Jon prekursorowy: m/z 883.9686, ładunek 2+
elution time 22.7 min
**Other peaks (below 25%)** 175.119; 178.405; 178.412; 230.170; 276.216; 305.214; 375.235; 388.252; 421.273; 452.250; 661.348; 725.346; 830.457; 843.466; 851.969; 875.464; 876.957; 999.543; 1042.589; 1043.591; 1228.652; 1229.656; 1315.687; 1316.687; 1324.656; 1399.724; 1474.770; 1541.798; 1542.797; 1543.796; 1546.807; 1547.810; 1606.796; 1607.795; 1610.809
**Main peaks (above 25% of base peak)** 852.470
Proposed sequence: (tmtpro)-M(ox)SGEPIQTVESIR (confidence 90%)
Formula: C68[13C]7H128N18[15N]2O26S; Calculated monoisotopic mass: 1765.9205 Da; Precursor mass error: +1.2 ppm; Intensity explained: 12%; Cleavages seen: 5 of 12; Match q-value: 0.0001; Protein match: Regulation of nuclear pre-mRNA domain-containing protein 2 (RPRD2, Q5VT52); Precursor neutral mass: 1765.923 Da; Residues the ladder does not order: G3-E4, P5-E10, S11-I12
Fragment annotation: 175.12: y1, 305.21: whole tag, 375.24: y3, 452.25: b1, 661.35: b4-64, 725.35: b4, 851.97: parent-64^2+, 999.54: b7-64, 1042.59: y9, 1228.65: y11, 1315.69: y12

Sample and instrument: The analysed material came from Homo sapiens. Proteins were subjected to digestion with trypsin. Instrument used: Orbitrap Fusion Lumos. Fragmentation used: HCD.